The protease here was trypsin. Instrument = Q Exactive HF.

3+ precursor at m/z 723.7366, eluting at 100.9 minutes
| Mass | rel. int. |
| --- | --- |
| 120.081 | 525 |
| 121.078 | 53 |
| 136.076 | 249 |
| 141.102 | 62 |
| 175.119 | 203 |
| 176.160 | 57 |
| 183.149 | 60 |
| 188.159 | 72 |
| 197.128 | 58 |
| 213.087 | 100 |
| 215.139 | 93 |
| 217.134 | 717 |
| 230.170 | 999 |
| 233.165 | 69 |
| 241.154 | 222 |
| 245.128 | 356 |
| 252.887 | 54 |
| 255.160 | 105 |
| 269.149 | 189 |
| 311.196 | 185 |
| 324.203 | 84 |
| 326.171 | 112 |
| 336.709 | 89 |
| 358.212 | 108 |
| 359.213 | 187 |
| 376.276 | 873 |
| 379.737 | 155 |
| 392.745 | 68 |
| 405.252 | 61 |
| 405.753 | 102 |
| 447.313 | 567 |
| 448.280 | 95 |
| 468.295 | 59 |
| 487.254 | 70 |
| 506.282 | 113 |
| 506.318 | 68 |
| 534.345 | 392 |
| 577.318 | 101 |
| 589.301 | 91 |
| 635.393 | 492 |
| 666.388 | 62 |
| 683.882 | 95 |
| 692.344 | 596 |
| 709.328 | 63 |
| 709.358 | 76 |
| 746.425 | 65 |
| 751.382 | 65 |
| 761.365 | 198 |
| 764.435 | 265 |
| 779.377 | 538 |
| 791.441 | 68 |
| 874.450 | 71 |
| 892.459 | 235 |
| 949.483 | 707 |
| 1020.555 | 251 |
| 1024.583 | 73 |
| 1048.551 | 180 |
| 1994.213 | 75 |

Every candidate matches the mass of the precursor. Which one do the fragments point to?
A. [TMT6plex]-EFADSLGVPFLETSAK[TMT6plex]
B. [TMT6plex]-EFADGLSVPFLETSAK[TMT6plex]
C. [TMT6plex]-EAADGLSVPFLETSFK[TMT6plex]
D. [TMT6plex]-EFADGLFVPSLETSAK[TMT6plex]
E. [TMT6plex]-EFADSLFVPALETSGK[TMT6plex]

Answer: A

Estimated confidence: 99%
Fragment annotation: 120.081 -> imm F; 197.128 -> int VP; 217.134 -> int PF-CO; 230.170 -> whole tag; 245.128 -> int PF; 358.212 -> int PFL; 359.213 -> b1+; 376.276 -> y1+; 447.313 -> y2+; 487.254 -> int PFLE; 506.282 -> b2+; 534.345 -> y3+; 577.318 -> b3+; 635.393 -> y4+; 692.344 -> b4+; 746.425 -> y5-H2O+; 751.382 -> a5+; 761.365 -> b5-H2O+; 764.435 -> y5+; 779.377 -> b5+; 874.450 -> b6-H2O+; 892.459 -> b6+; 949.483 -> b7+; 1020.555 -> a8+; 1024.583 -> y7+; 1048.551 -> b8+